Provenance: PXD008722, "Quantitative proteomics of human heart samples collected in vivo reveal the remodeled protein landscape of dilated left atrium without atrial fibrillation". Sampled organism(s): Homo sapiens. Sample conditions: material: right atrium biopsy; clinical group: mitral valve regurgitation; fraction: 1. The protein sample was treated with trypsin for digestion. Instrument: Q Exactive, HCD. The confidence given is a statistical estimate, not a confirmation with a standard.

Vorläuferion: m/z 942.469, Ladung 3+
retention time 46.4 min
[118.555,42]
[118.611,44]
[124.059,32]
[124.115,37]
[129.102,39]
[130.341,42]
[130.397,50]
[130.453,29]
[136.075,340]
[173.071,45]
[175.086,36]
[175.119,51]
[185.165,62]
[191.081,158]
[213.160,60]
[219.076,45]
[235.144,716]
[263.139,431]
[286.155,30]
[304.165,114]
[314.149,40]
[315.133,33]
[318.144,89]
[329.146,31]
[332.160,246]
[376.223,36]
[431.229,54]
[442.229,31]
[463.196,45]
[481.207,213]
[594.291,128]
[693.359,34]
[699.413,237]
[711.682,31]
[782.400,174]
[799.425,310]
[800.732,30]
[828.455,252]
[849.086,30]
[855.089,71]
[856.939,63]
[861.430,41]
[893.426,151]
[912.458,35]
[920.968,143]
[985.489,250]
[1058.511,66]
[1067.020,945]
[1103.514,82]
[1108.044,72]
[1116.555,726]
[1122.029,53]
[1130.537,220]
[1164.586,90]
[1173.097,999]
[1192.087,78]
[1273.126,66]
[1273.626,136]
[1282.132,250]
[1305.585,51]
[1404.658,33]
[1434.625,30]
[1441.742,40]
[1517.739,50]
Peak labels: y1 +R at 175.119; y6 at 699.413; y7 +E at 828.455; y9 +C[+57.0215]D at 1103.514; y12 +PLK at 1441.742; y13^2 +R at 799.425; y14^2 +D at 856.939; y15^2 +Q at 920.968; y16^2 +E at 985.489; y17^2 +Y at 1067.020; y18^2 +V at 1116.555; y19^2 +L at 1173.097; y19^3 at 782.400; y20^2 +W[+31.9898] at 1282.132; y20^3 at 855.089; b2 +YV at 263.139; b3 +W[+31.9898] at 481.207; b4 +L at 594.291; b5 +V at 693.359; y15-NH3^2 at 912.458; y17-NH3^2 at 1058.511; y18-NH3^2 at 1108.044; y19-NH3^2 at 1164.586; y20-H2O^2 at 1273.126; y20-NH3^2 at 1273.626; b3-H2O at 463.196; a2 at 235.144; internal LV-CO at 185.165; internal LV at 213.160; internal W[+31.9898]L-CO at 304.165; internal VW[+31.9898] at 318.144; internal W[+31.9898]L at 332.160; internal LVY at 376.223; internal VW[+31.9898]L at 431.229; imm. Y at 136.075
Best candidate: YVW[+31.9898]LVYEQDRPLKC[+57.0215]DEPILSNR
Certainty: probable
Close rivals: n/a
Modifications: dioxidation on W3 and carbamidomethylation on C14 | Molecular formula: C126H193N33O39S | Theoretical neutral mass: 2824.3854 Da | Cleavages seen: 13 of 21 | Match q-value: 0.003 | Source protein: Phosphatidylethanolamine-binding protein 1 (PEBP1, P30086) | Protein's organism: Homo sapiens